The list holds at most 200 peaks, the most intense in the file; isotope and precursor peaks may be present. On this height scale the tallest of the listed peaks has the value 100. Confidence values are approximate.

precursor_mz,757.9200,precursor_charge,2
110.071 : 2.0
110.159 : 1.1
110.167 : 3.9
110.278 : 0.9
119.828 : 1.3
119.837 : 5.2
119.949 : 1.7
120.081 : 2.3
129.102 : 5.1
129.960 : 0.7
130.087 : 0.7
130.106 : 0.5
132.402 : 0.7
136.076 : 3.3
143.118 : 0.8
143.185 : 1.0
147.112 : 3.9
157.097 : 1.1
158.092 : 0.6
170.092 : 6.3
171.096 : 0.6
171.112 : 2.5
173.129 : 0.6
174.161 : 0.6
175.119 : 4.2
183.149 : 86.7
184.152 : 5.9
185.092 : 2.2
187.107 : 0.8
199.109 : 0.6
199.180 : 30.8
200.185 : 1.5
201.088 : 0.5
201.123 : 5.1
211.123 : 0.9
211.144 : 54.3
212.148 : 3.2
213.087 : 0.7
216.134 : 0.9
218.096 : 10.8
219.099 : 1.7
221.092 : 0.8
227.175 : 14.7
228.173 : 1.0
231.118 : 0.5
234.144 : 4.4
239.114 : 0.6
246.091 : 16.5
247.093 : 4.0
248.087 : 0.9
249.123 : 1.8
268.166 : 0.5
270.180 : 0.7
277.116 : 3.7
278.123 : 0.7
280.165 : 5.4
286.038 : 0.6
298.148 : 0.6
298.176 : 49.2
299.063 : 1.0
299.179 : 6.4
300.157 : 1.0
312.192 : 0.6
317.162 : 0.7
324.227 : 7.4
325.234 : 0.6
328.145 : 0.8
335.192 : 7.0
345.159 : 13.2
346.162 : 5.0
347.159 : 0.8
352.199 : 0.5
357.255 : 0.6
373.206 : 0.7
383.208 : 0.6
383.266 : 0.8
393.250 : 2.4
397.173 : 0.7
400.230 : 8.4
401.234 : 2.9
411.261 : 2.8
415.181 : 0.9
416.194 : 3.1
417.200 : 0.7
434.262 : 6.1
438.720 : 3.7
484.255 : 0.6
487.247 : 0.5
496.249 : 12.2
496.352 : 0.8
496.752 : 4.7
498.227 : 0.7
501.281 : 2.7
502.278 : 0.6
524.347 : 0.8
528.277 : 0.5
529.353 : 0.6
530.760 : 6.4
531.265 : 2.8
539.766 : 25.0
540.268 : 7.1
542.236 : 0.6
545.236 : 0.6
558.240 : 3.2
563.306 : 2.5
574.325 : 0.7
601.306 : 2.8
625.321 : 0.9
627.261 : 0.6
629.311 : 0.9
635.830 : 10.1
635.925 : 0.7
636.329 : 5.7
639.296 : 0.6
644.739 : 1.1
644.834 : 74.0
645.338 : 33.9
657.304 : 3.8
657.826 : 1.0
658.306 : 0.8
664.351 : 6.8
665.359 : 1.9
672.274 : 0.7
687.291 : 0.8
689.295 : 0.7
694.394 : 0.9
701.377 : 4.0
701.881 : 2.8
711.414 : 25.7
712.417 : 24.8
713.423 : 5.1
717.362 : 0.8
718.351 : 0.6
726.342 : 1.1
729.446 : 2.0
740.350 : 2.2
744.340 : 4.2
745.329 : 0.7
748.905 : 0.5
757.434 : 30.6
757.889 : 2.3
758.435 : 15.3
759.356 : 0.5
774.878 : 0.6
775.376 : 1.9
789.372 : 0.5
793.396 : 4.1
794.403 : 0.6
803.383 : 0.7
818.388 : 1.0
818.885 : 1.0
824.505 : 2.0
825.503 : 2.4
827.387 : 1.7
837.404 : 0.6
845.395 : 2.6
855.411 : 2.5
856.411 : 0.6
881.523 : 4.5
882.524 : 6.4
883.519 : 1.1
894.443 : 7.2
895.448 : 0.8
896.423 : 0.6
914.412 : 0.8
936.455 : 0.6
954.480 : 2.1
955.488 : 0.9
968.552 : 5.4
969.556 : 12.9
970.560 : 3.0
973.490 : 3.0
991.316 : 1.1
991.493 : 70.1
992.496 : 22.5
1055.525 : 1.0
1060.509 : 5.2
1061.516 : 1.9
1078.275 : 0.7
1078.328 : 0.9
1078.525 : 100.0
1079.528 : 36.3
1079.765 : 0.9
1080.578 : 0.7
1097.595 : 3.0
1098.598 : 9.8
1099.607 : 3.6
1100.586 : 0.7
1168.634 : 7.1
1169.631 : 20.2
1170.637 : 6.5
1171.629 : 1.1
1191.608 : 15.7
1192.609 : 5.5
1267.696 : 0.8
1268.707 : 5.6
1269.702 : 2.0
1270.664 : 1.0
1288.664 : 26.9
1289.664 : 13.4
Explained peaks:
- y1+, 147.112
- y2+, 234.144
- y3+, 335.192
- y4+, 434.262
- y5+, 563.306
- y6+, 664.351
- y7+, 793.396
- y8+, 894.443
- y9+, 991.493
- y9++, 496.249
- y10+, 1078.525
- y10++, 539.766
- y11+, 1191.608
- y12+, 1288.664
- y12++, 644.834
- y13++, 701.377
- b2+, 227.175
- b3+, 324.227
- b5+, 524.347
- y1-H2O+, 129.102
- y1-NH3+, 130.087
- y2-H2O+, 216.134
- y7-H2O+, 775.376
- y8-H2O++, 438.720
- y9-H2O+, 973.490
- y9-H2O++, 487.247
- y10-H2O+, 1060.509
- y10-H2O++, 530.760
- y12-H2O++, 635.830
- a2+, 199.180
- a5+, 496.352
- int(SP-CO), 157.097
- int(PT-CO), 171.112
- int(IS-CO), 173.129
- int(LP-CO), 183.149
- int(SP), 185.092
- int(PT), 199.109
- int(IS), 201.123
- int(LP), 211.144
- int(PIS-H2O), 280.165
- int(PIS), 298.176
- int(LPIS), 411.261
- int(SPTE), 415.181
- int(EVTS), 417.200
- int(PTETE), 558.240
- int(PISPTE), 625.321
- int(PTETEV), 657.304
- y1-H2O+ 13C, 130.106
- int(LP-CO) 13C, 184.152
- a2+ 13C, 200.185
- int(LP) 13C, 212.148
- int(PIS) 13C, 299.179
- y9++ 13C, 496.752
- y10-H2O++ 13C, 531.265
- y10++ 13C, 540.268
- y12-H2O++ 13C, 636.329
- y12++ 13C, 645.338
- int(PTETEV) 13C, 658.306
- y6+ 13C, 665.359
- y13++ 13C, 701.881
- y7+ 13C, 794.403
- y8+ 13C, 895.448
- y9+ 13C, 992.496
- y10-H2O+ 13C, 1061.516
- y10+ 13C, 1079.528
- y11+ 13C, 1192.609
- y12+ 13C, 1289.664
Peptide candidates: {"LLPISPTETEVTSK": "99%"}
PTMs: none
Precursor mass error: +1.0 ppm
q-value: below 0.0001
Protein: Rieske (2Fe-2S) domain protein (Pden_2832, A1B5X2)
Location: 317-330
Species: Paracoccus denitrificans
Residues the ladder does not order: none
Likely also present: NMVAESGLPITPAGR (2+), giving y1+ 175.119, b2+ 246.091, b3+ 345.159, y4+ 400.230, b4+ 416.194, y5+ 501.281, b5+ 545.236, b7+ 689.295, y7+ 711.414, y9+ 881.523, y10+ 968.552, y11+ 1097.595, y12+ 1168.634, y13+ 1267.696

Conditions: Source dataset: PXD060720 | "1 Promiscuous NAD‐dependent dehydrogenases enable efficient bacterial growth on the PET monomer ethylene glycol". The sample is from Paracoccus denitrificans SD1. Enzymatic digestion was performed using trypsin. How were the spectra acquired? On Orbitrap Exploris 480, using HCD.